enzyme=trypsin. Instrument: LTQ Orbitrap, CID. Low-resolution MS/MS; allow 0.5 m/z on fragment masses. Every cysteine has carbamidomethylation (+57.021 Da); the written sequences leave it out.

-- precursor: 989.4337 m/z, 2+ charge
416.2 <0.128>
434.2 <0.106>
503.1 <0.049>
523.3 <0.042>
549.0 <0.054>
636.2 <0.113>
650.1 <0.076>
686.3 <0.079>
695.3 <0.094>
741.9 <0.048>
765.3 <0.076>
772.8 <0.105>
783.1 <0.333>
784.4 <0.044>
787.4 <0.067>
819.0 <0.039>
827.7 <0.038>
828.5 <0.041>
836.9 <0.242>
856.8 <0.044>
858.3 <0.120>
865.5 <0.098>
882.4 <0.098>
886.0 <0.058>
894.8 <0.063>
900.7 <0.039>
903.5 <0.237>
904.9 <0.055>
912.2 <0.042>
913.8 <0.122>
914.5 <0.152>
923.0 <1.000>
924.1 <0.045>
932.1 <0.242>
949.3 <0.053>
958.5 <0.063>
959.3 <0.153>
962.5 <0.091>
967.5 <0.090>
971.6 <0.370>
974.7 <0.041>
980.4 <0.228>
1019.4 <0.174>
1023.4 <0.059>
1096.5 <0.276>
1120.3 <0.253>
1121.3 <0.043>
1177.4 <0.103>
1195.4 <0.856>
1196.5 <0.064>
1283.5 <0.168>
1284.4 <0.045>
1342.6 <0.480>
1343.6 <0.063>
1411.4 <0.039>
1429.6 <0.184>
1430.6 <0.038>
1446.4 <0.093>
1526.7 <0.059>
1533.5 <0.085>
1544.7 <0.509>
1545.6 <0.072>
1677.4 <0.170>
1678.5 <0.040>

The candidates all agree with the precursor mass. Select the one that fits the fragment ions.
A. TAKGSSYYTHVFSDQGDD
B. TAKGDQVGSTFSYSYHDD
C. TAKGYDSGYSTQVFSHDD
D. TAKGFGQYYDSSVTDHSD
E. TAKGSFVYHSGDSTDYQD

A - TAKGSSYYTHVFSDQGDD.

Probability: 0.99
Peak labels:
* 434.2 = y4
* 549.0 = y5
* 636.2 = y6
* 695.3 = b7
* 765.3 = y7-H2O
* 772.8 = b14++
* 783.1 = y7
* 836.9 = b15++
* 858.3 = b8
* 865.5 = b16++
* 882.4 = y8
* 903.5 = y16++
* 923.0 = b17++
* 959.3 = b9
* 980.4 = precursor-H2O++
* 1019.4 = y9
* 1096.5 = b10
* 1120.3 = y10
* 1121.3 = y10 13C
* 1195.4 = b11
* 1196.5 = b11 13C
* 1283.5 = y11
* 1284.4 = y11 13C
* 1342.6 = b12
* 1343.6 = b12 13C
* 1429.6 = b13
* 1430.6 = b13 13C
* 1446.4 = y12
* 1526.7 = b14-H2O
* 1533.5 = y13
* 1544.7 = b14
* 1545.6 = b14 13C